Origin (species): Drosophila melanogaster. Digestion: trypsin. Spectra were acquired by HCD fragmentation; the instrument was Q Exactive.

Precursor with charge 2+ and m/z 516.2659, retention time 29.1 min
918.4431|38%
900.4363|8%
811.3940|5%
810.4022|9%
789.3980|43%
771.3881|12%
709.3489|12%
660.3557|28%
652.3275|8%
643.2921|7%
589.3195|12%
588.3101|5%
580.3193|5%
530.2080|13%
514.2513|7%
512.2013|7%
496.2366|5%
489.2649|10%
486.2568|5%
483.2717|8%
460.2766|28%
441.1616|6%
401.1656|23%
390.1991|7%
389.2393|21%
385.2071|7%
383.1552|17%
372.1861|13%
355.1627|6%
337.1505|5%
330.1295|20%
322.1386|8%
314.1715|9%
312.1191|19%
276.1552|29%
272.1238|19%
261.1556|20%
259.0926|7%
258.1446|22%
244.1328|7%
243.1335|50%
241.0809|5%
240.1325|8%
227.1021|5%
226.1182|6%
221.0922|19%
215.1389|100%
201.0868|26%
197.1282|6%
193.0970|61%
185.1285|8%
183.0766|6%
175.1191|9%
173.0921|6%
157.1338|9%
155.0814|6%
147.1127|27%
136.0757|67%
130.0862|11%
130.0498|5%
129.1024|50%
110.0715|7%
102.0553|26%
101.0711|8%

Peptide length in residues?
It contains 9 residues.

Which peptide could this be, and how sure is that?
IEEAEAIEK (confidence 99%)

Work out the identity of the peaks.
a2 (215.1389), y1-H2O (129.1024), b2 (243.1335), y7 (789.3980), y8 (918.4431), y2 (276.1552), y4 (460.2766), y6 (660.3557), y1 (147.1127), E immonium (102.0553), int EA (201.0868), int EAEA (401.1656), y2-H2O (258.1446), y3 (389.2393), int EEA (330.1295), int EEA-H2O (312.1191), int AEA (272.1238), y5 (589.3195), y7-H2O (771.3881), y1-NH3 (130.0862), int EAI (314.1715), int AI-CO (157.1338), y8-H2O (900.4363), int AI (185.1285), b6 (643.2921), int AEAI (385.2071), int EE (259.0926), int EA-H2O (183.0766), int EA-CO (173.0921), int EE-H2O (241.0809)